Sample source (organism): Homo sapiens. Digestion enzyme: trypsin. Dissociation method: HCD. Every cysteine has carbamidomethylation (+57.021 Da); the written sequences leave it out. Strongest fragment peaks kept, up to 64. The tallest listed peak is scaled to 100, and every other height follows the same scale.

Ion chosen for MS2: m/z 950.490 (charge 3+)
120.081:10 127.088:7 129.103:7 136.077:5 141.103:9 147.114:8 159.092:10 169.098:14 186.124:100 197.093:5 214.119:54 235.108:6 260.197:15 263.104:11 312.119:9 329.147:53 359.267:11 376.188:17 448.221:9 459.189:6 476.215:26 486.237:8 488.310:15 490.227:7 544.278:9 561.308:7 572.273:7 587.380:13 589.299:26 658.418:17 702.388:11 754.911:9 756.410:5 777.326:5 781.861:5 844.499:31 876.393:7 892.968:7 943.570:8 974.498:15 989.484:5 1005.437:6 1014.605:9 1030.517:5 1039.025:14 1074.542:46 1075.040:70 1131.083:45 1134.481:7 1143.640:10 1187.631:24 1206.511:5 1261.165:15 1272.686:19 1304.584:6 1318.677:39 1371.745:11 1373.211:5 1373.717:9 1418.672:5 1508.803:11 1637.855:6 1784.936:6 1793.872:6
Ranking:
1) NVDFLIAEYFEHVEEAVWAVEVLK 0.99
Source protein: S-methylmethionine--homocysteine S-methyltransferase BHMT2 (BHMT2, Q9H2M3) | Measured neutral mass: 2848.448 Da | Order not shown by the fragments: N1-V2
Matched peaks: 120.081 immonium F; 129.103 y1-H2O+; 136.077 immonium Y; 147.114 y1+; 159.092 immonium W; 186.124 a2+; 197.093 b2-NH3+; 214.119 b2+; 235.108 internal-DF-CO; 260.197 y2+; 263.104 internal-DF; 312.119 b3-NH3+; 329.147 b3+; 359.267 y3+; 376.188 internal-DFL; 448.221 a4+; 459.189 b4-NH3+; 476.215 b4+; 486.237 internal-EAVW; 488.310 y4+; 561.308 a5+; 572.273 b5-NH3+; 587.380 y5+; 589.299 b5+; 658.418 y6+; 702.388 b6+; 754.911 y13++; 844.499 y7+; 892.968 y15++; 943.570 y8+; 974.498 y16++; 1014.605 y9+; 1030.517 y17-NH3++; 1039.025 y17++; 1074.542 y18++; 1075.040 y18++ isotope; 1131.083 y19++; 1143.640 y10+; 1187.631 y20++; 1261.165 y21++; 1272.686 y11+; 1318.677 y22++; 1371.745 y12+; 1508.803 y13+; 1637.855 y14+; 1784.936 y15+